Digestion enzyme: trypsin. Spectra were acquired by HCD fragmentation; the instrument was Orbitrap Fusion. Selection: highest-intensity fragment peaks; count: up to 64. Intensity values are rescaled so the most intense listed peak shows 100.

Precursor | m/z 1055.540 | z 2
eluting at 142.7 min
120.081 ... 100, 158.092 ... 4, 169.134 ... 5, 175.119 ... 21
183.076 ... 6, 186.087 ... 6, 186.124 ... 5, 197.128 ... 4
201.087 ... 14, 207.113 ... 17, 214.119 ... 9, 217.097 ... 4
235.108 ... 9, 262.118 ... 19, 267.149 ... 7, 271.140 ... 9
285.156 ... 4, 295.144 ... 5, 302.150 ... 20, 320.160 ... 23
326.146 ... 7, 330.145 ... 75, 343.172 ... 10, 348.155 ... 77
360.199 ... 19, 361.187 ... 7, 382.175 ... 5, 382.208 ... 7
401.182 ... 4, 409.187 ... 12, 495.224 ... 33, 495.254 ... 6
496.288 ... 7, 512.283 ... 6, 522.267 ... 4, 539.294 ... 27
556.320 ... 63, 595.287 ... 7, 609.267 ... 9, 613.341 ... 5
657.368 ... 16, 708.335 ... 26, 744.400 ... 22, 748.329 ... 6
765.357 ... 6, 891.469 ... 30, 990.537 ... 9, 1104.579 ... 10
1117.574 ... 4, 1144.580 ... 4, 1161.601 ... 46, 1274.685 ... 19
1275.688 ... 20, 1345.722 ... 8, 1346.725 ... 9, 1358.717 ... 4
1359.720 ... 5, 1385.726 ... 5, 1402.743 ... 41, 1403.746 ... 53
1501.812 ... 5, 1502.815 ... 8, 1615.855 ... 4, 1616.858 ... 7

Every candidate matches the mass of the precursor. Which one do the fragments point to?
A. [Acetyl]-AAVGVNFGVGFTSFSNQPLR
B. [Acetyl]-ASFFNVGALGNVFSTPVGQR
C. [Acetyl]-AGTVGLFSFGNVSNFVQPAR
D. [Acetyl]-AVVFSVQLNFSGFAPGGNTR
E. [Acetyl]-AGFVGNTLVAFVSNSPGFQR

The peptide is [Acetyl]-ASFFNVGALGNVFSTPVGQR (B). How many b and y ions does each candidate match? 1 for A, 20 for B, 1 for C, 1 for D and 1 for E.

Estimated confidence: 99%
Assigned peaks: 120.08 immonium F | 158.09 y1-NH3 | 169.13 int. PV-CO | 175.12 y1 | 183.08 b2-H2O | 186.09 int. GQ | 186.12 int. NV-CO | 197.13 int. PV | 201.09 b2 | 207.11 int. SF-CO | 214.12 int. NV | 217.10 int. SF-H2O | 235.11 int. SF | 262.12 int. FN | 267.15 int. FF-CO | 271.14 int. NVG | 285.16 int. LGN | 295.14 int. FF | 320.16 a3 | 330.15 b3-H2O | 343.17 y3-NH3 | 348.16 b3 | 360.20 y3 | 361.19 int. FNV | 382.18 int. SFF | 382.21 int. PVGQ | 409.19 int. FFN | 495.22 b4 | 539.29 y5-NH3 | 556.32 y5 | 609.27 b5 | 657.37 y6 | 708.34 b6 | 744.40 y7 | 748.33 b7-NH3 | 765.36 b7 | 891.47 y8 | 990.54 y9 | 1104.58 y10 | 1144.58 y11-NH3 | 1161.60 y11 | 1274.69 y12 | 1275.69 y12 isotope | 1345.72 y13 | 1346.73 y13 isotope | 1385.73 y14-NH3 | 1402.74 y14 | 1403.75 y14 isotope | 1501.81 y15 | 1502.82 y15 isotope | 1615.86 y16 | 1616.86 y16 isotope